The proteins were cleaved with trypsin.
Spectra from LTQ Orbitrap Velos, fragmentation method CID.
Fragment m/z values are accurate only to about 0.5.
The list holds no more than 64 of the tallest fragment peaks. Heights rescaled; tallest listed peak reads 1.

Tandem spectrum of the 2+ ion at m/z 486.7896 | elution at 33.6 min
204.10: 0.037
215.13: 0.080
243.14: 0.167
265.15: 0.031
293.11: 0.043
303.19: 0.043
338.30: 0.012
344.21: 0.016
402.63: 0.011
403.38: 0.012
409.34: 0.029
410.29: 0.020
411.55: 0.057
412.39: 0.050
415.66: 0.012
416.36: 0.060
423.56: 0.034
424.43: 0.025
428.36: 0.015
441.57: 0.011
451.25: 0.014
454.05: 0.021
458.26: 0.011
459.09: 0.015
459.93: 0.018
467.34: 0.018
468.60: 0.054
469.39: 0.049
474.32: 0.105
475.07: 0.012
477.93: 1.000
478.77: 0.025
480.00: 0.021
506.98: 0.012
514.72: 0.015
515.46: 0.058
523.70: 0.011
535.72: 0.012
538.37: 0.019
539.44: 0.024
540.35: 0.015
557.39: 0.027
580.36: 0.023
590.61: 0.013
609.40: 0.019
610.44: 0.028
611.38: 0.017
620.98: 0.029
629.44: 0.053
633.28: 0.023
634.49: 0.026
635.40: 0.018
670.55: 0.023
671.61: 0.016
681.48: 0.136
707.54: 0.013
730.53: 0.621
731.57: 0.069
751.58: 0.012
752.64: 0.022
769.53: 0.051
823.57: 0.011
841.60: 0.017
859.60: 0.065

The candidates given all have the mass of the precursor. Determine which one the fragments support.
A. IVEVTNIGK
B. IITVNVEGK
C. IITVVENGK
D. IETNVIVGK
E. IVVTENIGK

Answer: D

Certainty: almost certain, 99%
Marked peaks:
| m/z | ion |
|---|---|
| 204.10 | y2 |
| 215.13 | a2 |
| 243.14 | b2 |
| 303.19 | y3 |
| 416.36 | y4 |
| 477.93 | parent-H2O^2 |
| 515.46 | y5 |
| 539.44 | b5-H2O |
| 557.39 | b5 |
| 629.44 | y6 |
| 670.55 | b6 |
| 730.53 | y7 |
| 731.57 | y7 M+1 |
| 769.53 | b7 |
| 859.60 | y8 |